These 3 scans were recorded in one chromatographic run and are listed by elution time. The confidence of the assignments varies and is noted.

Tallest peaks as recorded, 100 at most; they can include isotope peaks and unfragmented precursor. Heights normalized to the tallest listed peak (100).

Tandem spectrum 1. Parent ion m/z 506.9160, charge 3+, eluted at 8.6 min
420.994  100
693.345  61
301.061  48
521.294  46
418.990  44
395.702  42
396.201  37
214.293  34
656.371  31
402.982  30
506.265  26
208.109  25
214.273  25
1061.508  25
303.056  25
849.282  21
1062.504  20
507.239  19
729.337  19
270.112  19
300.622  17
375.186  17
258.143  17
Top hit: VDDKPSSPGDSSK(lac)K
Match confidence: less likely, 35%
Fragment annotation: [(521.294, "y4"), (693.345, "y6"), (395.702, "y7++"), (1061.508, "y10"), (729.337, "b7"), (375.186, "internal-SSK(lac)"), (396.201, "y7++ isotope"), (1062.504, "y10 isotope")]

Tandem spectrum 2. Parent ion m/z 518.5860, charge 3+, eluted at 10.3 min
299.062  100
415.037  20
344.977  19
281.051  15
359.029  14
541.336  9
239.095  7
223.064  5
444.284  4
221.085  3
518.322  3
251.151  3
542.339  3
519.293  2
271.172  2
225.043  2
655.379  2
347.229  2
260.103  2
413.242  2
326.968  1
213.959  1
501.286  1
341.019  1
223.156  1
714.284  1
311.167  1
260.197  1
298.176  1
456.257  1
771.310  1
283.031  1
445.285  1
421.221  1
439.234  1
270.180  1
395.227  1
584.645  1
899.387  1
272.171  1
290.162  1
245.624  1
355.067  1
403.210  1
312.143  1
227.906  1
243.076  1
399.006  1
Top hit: HLSTC(cam)DGQNPPK(lac)K
Match confidence: about even, 40%
Fragment annotation: [(347.229, "y2"), (444.284, "y3"), (541.336, "y4"), (271.172, "y4++"), (655.379, "y5"), (251.151, "b2"), (439.234, "b4"), (714.284, "b6"), (771.310, "b7"), (421.221, "b4-H2O"), (223.156, "a2"), (445.285, "y3 isotope"), (542.339, "y4 isotope")]

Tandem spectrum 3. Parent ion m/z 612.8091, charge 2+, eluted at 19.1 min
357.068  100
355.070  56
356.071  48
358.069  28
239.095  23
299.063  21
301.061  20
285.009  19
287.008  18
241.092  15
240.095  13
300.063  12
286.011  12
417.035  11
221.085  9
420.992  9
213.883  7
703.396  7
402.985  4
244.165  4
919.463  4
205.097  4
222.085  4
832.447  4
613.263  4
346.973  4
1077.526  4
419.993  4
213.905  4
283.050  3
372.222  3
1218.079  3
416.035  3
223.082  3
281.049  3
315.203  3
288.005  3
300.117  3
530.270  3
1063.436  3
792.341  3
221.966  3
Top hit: FGTSETSK(lac)APK
Match confidence: about even, 40%
Fragment annotation: [(244.165, "y2"), (315.203, "y3"), (703.396, "y6"), (832.447, "y7"), (919.463, "y8"), (1077.526, "y10"), (205.097, "b2"), (530.270, "y10-H2O++")]

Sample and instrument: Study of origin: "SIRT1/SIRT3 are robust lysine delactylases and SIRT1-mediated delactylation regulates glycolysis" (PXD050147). organism=Homo sapiens. Conditions of this sample: strain: HepG2; material: cells; health: hepatoblastoma; genotype: SIRT1 knockout; extract: lysine lactylation peptide enrichment (pan anti-Kla). Digestion protease: trypsin. The measurements used Q Exactive HF as the mass spectrometer and HCD for fragmentation.